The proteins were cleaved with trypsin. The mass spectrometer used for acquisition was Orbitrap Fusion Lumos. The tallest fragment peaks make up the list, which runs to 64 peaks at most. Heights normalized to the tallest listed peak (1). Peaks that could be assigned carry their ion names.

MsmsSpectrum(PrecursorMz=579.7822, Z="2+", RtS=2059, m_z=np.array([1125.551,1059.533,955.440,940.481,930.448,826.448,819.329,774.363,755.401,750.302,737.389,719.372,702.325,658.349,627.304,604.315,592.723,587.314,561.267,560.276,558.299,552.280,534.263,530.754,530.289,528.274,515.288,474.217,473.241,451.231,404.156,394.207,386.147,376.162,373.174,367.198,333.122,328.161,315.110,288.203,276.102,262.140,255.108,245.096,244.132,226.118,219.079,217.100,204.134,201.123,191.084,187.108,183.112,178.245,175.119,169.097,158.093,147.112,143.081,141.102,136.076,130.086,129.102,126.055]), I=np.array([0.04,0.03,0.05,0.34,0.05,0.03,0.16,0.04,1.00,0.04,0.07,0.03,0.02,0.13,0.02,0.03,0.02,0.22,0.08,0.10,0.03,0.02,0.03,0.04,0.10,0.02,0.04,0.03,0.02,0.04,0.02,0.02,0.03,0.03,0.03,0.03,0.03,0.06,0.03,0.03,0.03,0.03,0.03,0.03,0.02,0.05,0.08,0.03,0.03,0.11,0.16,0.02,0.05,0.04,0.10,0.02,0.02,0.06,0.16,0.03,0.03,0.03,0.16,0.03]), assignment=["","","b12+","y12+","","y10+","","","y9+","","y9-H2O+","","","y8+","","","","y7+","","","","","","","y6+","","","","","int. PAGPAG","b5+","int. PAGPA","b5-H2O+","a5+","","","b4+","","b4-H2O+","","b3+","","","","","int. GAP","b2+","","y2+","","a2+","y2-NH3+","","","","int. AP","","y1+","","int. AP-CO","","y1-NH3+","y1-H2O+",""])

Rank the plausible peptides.
SMGGAPAGPAGTGK (confident)

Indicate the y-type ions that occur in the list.
y1, y2, y6, y7, y8, y9, y10 and y12.

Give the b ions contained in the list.
b2, b3, b4, b5 and b12.